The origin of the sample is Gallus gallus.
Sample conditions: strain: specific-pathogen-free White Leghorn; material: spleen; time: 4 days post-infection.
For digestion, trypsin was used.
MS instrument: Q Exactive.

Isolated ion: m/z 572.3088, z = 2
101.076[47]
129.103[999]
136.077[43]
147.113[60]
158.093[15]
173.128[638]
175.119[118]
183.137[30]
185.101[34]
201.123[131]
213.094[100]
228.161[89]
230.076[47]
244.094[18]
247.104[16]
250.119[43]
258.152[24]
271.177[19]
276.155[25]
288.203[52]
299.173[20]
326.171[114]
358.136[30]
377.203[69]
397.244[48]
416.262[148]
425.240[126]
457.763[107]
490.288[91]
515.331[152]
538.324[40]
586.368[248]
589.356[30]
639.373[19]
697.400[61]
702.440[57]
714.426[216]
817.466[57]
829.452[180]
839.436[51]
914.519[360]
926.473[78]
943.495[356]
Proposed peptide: SLNDQAVQIR (0.99)
PTMs: none
Elemental formula: C47H82N16O17
Precursor mass error: -1.2 ppm
Matched intensity: 49%
Cleavages seen: 8 of 9
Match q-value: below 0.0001
Organism: Gallus gallus
Neutral mass: 1142.603 Da
Residues the ladder does not order: S1-L2
Peaks accounted for: y1-NH3 = 158.093, a2 = 173.128, y1 = 175.119, b2 = 201.123, int ND = 230.076, int DQ = 244.094, y2-NH3 = 271.177, y2 = 288.203, int QAV = 299.173, int NDQ = 358.136, y3 = 416.262, y4 = 515.331, y5 = 586.368, y6-NH3 = 697.400, y6 = 714.426, y7 = 829.452, y8-NH3 = 926.473, y8 = 943.495
Likely interfering peptide: VKPDLVITEK/2 at m/z 571.35, with y1 = 147.113, y2 = 276.155, y3 = 377.203, y4 = 490.288, y5 = 589.356, y6 = 702.440, y7 = 817.466, y8 = 914.519